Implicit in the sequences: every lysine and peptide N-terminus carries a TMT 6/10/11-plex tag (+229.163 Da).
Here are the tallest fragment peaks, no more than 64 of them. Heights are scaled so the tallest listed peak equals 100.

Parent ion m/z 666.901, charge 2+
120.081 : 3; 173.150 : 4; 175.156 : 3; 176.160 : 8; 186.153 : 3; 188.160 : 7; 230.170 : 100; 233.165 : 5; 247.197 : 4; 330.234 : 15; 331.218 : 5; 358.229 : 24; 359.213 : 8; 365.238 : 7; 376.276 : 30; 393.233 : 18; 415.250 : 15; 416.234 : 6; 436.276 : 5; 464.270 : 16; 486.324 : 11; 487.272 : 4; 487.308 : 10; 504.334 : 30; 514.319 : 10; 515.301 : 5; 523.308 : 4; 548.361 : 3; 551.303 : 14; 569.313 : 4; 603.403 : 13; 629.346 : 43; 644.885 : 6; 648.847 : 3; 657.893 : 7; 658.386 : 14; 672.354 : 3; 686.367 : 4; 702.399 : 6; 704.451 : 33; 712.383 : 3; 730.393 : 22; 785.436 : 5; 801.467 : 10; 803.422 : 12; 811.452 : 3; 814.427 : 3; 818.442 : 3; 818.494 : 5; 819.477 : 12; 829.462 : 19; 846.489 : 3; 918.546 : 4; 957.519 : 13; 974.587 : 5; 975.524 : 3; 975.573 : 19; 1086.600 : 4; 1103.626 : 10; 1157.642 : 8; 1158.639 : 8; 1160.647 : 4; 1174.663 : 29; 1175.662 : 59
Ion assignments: intact tag 230.17, y1 376.28, b1 358.23, y7 975.57, b2 415.25, a1 330.23, precursor-NH3^2 658.39, b7 957.52, precursor-H2O^2 657.89, b5 785.44, y6 918.55, b4 672.35, y3 548.36
Peptide: QGQELATK, probability 99%
Calculated mass: 1331.7815 Da
Bonds covered: 5 of 7
Source protein: ADD domain-containing protein 1, isoform A (ADD1, A1Z8R2)
Position in protein: 791-798
Organism: Drosophila melanogaster
Measured neutral mass: 1331.787 Da

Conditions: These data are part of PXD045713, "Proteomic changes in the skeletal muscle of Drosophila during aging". Derived from Drosophila melanogaster. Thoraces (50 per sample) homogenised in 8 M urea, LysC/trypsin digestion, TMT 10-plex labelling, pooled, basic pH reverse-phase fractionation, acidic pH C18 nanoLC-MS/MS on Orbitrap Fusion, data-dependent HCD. Sample conditions: run type: fraction series; strain: w1118; material: thorax (skeletal muscle), male; mixed conditions: age 1 week and 8 weeks; fraction: 11. The sample was digested using trypsin. Which instrument and fragmentation? Orbitrap Fusion and HCD.